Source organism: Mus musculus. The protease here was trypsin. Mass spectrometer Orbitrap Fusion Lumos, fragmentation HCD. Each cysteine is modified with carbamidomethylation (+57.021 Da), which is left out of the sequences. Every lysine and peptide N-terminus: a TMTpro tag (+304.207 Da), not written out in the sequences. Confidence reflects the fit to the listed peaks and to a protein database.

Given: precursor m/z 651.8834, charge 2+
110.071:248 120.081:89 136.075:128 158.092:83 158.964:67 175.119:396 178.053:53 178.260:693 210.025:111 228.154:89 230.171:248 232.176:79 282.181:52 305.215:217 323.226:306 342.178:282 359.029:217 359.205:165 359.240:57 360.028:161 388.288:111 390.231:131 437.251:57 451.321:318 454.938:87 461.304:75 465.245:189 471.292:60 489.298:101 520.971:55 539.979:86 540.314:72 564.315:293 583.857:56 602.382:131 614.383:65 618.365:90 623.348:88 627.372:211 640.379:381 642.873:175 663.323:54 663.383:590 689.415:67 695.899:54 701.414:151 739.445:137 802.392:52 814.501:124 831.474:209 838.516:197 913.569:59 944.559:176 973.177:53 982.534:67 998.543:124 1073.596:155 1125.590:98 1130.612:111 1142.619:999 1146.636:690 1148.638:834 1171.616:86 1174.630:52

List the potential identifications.
- CVVPALPSR [high]

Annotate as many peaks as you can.
y1-NH3 (158.092) | y1 (175.119) | PAL internal (282.181) | cleaved tag (305.215) | y3-NH3 (342.178) | y3 (359.205) | a1 (437.251) | b1 (465.245) | b2 (564.315) | y6-NH3 (623.348) | y6 (640.379) | precursor-H2O^2 (642.873) | b3 (663.383) | y7 (739.445) | b5 (831.474) | y8 (838.516) | b6 (944.559)

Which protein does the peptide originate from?
Nascent polypeptide-associated complex subunit alpha, muscle-specific form (Naca, P70670), residues 322 to 330.

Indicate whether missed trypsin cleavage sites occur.
None present.

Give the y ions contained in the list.
y1, y3, y6, y7 and y8.

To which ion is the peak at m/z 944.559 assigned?
m/z 944.559 is due to b6, that is, the first 6 residues (CVVPAL), charge 1+.